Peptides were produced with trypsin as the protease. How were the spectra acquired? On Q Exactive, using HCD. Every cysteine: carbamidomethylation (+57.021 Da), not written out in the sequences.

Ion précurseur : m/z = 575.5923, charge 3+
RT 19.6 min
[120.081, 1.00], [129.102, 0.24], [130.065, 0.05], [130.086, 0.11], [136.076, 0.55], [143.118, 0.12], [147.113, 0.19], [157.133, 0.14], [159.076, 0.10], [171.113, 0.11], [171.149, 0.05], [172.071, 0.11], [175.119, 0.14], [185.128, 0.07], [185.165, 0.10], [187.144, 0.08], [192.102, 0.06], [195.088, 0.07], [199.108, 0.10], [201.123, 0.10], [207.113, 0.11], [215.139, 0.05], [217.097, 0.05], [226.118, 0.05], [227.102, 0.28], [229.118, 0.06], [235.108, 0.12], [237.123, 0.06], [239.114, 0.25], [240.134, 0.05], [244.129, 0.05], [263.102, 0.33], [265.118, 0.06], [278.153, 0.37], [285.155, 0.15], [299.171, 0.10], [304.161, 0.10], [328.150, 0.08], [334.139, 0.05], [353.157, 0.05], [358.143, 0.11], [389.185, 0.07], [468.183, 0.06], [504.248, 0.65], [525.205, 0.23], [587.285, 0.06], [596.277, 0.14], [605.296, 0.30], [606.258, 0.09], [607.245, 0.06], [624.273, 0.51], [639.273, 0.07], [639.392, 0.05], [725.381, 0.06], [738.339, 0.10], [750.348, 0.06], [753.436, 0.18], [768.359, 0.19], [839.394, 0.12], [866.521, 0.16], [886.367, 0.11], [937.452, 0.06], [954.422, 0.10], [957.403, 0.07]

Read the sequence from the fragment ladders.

The precursor appears at m/z 575.5923 with charge 3+; its neutral mass is 1723.755 Da.

Here is the y series, read from the C-terminus and starting from water plus a proton (19.018):
y1 147.113: +128.095 = K
y2 278.153: +131.040 = M
y4 504.248: +226.095 = tentatively E + P, order unknown
y5 605.296: +101.048 = T
y6 768.359: +163.063 = Y
y7 839.394: +71.035 = A
y8 954.422: +115.028 = D
Delta mass, final y ion to intact peptide (MH+): 770.34 = a gap (residues unknown)

Take a proton (1.007) as the start and read the b series from the N-terminus:
b2 239.114: +238.107 = tentatively H + T, order unknown
b3 353.157: +114.043 = N
b4 468.183: +115.026 = D
b5 525.205: +57.022 = G
b6 624.273: +99.068 = V
b8 886.367: +262.094 = tentatively D + F, or M + M, order unknown
b9 957.403: +71.036 = A

From b 624.273, y 954.422 and the neutral mass: 147.07 = F

From these steps alone: <gap 238.107>NDGVFDAYT<gap 226.095>MK.

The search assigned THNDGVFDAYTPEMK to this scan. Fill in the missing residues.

TH weighs 238.107, for the gap of 238.107.
PE weighs 226.095, for the gap of 226.095.
Calculated mass 1723.751 Da; observed 1723.755 Da.

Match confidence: very high
Ions assigned: 120.08 -> imm F; 129.10 -> y(1)-H2O; 130.09 -> y(1)-NH3; 136.08 -> imm Y; 147.11 -> y(1); 171.11 -> internal TP-CO; 199.11 -> internal TP; 207.11 -> internal AY-CO; 227.10 -> internal PE; 235.11 -> internal AY; 237.12 -> internal YT-CO; 239.11 -> b(2); 263.10 -> b(5)++; 265.12 -> internal YT; 278.15 -> y(2); 328.15 -> internal TPE; 334.14 -> internal FDA; 353.16 -> b(3); 358.14 -> internal PEM; 389.19 -> y(3)-H2O; 468.18 -> b(4); 504.25 -> y(4); 525.21 -> b(5); 587.29 -> y(5)-H2O; 596.28 -> a(6); 605.30 -> y(5); 606.26 -> b(6)-H2O; 607.25 -> b(6)-NH3; 624.27 -> b(6); 750.35 -> y(6)-H2O; 768.36 -> y(6); 839.39 -> y(7); 886.37 -> b(8); 954.42 -> y(8); 957.40 -> b(9)